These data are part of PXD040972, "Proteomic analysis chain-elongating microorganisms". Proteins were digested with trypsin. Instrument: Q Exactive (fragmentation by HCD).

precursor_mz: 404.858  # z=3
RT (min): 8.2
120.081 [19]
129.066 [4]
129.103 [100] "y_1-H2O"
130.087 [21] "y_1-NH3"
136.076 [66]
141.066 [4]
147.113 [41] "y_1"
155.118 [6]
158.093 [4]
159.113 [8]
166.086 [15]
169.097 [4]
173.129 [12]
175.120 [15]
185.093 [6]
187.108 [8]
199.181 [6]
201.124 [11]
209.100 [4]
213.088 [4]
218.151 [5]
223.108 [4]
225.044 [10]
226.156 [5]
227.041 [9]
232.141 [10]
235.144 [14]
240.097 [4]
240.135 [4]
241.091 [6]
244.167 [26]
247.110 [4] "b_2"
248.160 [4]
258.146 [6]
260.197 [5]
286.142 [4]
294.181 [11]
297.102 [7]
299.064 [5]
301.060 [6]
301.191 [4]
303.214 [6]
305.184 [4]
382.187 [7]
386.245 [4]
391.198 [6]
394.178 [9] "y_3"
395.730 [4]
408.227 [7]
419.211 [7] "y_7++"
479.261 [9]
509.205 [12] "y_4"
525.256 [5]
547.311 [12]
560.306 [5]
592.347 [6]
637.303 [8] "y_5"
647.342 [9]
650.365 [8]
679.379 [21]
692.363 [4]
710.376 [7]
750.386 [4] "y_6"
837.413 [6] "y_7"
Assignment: VM[Oxidation]ESLKDC[Carbamidomethyl]SK
Certainty: confident, 99%
Modifications: oxidation on M2 and carbamidomethylation on C8; Monoisotopic mass: 1211.5526 Da; Bonds covered: 7 of 9; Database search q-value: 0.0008; Residues the ladder does not order: V1-M2, C8-S9